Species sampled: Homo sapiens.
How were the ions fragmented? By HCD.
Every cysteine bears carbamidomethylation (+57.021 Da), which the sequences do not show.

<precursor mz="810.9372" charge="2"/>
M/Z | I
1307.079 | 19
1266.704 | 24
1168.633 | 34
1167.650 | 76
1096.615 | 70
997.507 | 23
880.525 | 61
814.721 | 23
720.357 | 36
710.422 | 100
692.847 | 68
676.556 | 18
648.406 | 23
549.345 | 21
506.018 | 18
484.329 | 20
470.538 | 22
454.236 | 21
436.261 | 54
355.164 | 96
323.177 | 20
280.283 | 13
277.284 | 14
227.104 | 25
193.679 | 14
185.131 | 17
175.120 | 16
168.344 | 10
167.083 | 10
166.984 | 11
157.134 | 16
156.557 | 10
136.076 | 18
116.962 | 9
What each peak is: [(175.120, "y1"), (484.329, "y4"), (710.422, "y6"), (880.525, "y8"), (1096.615, "y10"), (1167.650, "y11"), (1266.704, "y12"), (227.104, "b2"), (355.164, "b3"), (454.236, "b4")]
Match: PEQVASEGLPEPVLR
Confidence: almost certain, 99%
Modified residues: none
Theoretical neutral mass: 1619.8519 Da
Precursor error: +4.9 ppm
Bonds covered: 8 of 14
Residues whose order the peaks leave open: P1-E2, S6-E7, G8-L9, P10-E11, P12-L14